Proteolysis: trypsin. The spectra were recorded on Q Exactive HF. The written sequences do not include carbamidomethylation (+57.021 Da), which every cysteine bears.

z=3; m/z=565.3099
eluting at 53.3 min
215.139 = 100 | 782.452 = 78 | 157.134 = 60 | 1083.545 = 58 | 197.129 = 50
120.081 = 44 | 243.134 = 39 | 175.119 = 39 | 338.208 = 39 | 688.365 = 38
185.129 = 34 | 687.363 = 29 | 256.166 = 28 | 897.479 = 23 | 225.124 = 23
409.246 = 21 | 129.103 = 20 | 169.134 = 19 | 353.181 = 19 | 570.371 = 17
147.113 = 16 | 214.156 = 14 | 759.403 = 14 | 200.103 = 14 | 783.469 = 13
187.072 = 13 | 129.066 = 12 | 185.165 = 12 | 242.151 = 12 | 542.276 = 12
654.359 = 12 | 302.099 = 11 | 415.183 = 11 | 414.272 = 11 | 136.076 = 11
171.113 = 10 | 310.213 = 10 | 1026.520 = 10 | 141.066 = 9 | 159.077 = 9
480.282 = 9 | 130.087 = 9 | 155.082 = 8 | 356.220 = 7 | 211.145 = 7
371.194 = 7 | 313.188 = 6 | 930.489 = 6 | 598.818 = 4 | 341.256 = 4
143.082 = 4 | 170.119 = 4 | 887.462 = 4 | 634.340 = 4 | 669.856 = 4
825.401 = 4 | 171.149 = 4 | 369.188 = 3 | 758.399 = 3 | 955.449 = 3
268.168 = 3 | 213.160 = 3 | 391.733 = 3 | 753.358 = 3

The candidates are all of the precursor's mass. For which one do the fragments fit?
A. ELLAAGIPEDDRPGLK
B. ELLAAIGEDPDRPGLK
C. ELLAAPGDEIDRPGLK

Candidate B, ELLAAIGEDPDRPGLK. Matched b and y ions per candidate: 9 for A, 14 for B and 8 for C.

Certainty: confident
Fragment matches: 129.103 -> y1-H2O, 130.087 -> y1-NH3, 143.082 -> int(AA), 147.113 -> y1, 155.082 -> int(PG), 157.134 -> int(LA-CO), 159.077 -> int(GE-CO), 171.113 -> int(IG), 185.129 -> int(LA), 187.072 -> int(GE), 215.139 -> a2, 225.124 -> b2-H2O, 242.151 -> int(AIG), 243.134 -> b2, 256.166 -> int(LAA), 268.168 -> int(PGL), 302.099 -> int(GED), 313.188 -> int(AAIG), 338.208 -> b3-H2O, 356.220 -> b3, 369.188 -> int(PDR), 371.194 -> int(AIGE), 391.733 -> y7²⁺, 409.246 -> b4-H2O, 414.272 -> y4, 415.183 -> int(IGED), 480.282 -> b5-H2O, 542.276 -> y10²⁺, 570.371 -> y5, 598.818 -> y11²⁺, 634.340 -> y12²⁺, 669.856 -> y13²⁺, 782.452 -> y7, 897.479 -> y8, 1026.520 -> y9, 1083.545 -> y10